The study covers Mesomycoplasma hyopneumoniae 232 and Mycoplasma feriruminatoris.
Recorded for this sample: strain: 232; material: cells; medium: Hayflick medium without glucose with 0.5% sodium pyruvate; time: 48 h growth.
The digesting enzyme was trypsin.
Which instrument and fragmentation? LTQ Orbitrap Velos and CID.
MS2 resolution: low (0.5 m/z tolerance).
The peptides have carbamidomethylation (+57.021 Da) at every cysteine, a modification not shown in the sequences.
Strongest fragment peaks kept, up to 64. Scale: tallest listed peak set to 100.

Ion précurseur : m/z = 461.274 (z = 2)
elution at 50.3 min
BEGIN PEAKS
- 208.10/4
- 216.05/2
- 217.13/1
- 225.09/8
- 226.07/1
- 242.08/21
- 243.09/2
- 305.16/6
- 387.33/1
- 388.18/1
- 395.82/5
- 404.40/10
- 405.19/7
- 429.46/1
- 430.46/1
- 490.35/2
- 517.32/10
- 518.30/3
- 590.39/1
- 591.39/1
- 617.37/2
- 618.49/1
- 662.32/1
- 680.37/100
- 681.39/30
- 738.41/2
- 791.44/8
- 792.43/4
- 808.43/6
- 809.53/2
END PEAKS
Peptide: LQYLVGTK
ID confidence: 0.99
Other candidates: none found
Mods: none
Molecular formula: C43H72N10O12
Monoisotopic mass: 920.5331 Da
Matched intensity: 88%
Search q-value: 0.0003
Protein: PDxFFG protein (mhp165, Q601N7)
Position in protein: 1560-1567
Measured neutral mass: 920.533 Da
Order taken from the database: G6-K8
Marked peaks:
  680.37 y6
  681.39 y6+i
  242.08 b2
  517.32 y5
  404.40 y4
  791.44 y7-17
  225.09 b2-17
  305.16 y3
  808.43 y7
  395.82 y7-18^2
  792.43 y7-17+i
  518.30 b4
  809.53 y7+i
  617.37 b5
  388.18 b3-17